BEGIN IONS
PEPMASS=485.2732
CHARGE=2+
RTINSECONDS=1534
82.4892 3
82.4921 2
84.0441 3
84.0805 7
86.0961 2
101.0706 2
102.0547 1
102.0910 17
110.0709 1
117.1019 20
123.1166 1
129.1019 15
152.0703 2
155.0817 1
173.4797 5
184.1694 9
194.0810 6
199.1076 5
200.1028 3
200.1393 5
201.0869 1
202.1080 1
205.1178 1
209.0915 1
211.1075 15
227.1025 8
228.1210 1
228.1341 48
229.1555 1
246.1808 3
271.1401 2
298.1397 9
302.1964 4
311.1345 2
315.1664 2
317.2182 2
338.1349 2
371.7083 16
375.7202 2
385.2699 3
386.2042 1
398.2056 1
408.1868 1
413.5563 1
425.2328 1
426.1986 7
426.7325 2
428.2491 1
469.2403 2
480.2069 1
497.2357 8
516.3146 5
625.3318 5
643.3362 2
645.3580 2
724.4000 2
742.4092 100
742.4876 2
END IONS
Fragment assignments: {"246.1808": "y2 +KV", "317.2182": "y3 +A", "516.3146": "y5 +AQ", "645.3580": "y6 +E", "742.4092": "y7 +P", "371.7083": "y7^2", "228.1341": "b2 +VQ", "426.7325": "b8^2", "229.1555": "y2-NH3", "428.2491": "y4-NH3", "724.4000": "y7-H2O", "211.1075": "b2-NH3", "200.1393": "a2", "199.1076": "PE-CO internal", "200.1028": "AQ internal", "201.0869": "EA internal", "209.0915": "PE-H2O internal", "227.1025": "PE internal", "271.1401": "AQA internal", "298.1397": "PEA internal", "426.1986": "QPEA internal", "497.2357": "PEAQA internal", "625.3318": "PEAQAK internal", "84.0441": "imm(E-H2O)", "84.0805": "imm(K-NH3)", "101.0706": "imm(Q)", "102.0547": "imm(E)"}
ID: VQPEAQAKV
Conf.: very high, 99%
Modifications: none; Elemental formula: C42H72N12O14; Precursor mass error: +2.8 ppm; Bonds covered: 6 of 8; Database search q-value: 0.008; Protein: Proteasome activator complex subunit 1 (PSME1, Q06323); Residues: 6-14; Neutral mass: 968.532 Da

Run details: Sample from Homo sapiens. Recorded for this sample: run type: fraction series; strain: SK-N-MC expressing HLA-A*02:01; material: cells; health: Ewing sarcoma; treatment: interferon gamma; dose: 100 IU/mL; time: 24 h; extract: HLA class I peptides (bb7.2 immunoprecipitation); fraction: 8. Sample preparation did not include digestion with a protease. Instrument = Orbitrap Fusion; fragmentation = HCD.